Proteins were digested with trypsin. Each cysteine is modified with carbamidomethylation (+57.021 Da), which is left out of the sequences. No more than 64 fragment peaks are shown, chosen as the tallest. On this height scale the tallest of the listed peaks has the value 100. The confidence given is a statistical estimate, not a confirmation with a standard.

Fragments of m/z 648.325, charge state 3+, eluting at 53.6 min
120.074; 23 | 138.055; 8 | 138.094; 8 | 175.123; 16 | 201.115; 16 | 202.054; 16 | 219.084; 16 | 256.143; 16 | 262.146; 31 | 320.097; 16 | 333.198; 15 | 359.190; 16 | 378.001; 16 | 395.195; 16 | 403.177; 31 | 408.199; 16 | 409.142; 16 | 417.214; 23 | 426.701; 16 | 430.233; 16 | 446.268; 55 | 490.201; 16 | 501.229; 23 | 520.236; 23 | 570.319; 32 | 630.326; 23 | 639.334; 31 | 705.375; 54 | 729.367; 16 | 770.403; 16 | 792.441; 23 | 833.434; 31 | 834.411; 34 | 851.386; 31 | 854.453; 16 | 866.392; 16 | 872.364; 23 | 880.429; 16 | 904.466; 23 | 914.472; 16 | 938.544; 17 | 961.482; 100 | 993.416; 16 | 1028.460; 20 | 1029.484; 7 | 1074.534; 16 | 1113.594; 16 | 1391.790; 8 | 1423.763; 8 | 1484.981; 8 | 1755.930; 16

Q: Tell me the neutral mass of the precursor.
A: 1941.953 Da, i.e. (m/z − 1.00728) × 3.

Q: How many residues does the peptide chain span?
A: 18 residues.

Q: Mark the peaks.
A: 175.123 y1; 219.084 b2; 262.146 y2; 333.198 y3; 359.190 STLG internal; 403.177 b4-H2O; 408.199 y7-H2O^2+; 417.214 y7^2+; 446.268 y4; 705.375 y6; 833.434 y7; 851.386 b8-H2O; 854.453 y16-NH3^2+; 904.466 y8; 961.482 y9; 1074.534 y10

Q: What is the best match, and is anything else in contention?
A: AM(ox)TTFLSTLGAQCVIASR - 0.99

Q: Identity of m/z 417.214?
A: That peak, m/z 417.214, is y7^2+: the last 7 residues (QCVIASR), charge 2+.

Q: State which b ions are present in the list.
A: b2.

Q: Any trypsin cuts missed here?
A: Zero missed sites.